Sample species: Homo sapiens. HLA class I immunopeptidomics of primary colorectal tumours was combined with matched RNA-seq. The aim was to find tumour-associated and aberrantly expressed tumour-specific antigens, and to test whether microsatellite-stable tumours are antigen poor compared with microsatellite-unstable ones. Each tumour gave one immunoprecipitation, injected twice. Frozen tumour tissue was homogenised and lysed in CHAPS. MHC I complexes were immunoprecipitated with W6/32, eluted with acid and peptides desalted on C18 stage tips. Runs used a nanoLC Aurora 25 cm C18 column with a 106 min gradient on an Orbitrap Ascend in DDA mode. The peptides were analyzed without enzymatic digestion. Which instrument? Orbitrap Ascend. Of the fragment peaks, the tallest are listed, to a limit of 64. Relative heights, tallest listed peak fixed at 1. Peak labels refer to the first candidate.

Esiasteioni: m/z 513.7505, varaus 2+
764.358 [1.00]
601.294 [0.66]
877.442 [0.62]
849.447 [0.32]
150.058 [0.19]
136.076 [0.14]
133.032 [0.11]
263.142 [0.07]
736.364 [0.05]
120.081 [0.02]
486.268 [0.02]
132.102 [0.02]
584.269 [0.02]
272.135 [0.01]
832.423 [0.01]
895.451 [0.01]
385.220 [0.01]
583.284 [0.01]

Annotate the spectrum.
150.058 -> y1, 263.142 -> y2, 272.135 -> b2, 385.220 -> b3, 486.268 -> b4, 601.294 -> b5, 764.358 -> b6, 877.442 -> b7, 583.284 -> b5-H2O, 584.269 -> b5-NH3, 736.364 -> a6, 849.447 -> a7, 136.076 -> imm Y

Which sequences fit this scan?
RDLTDYLM 99%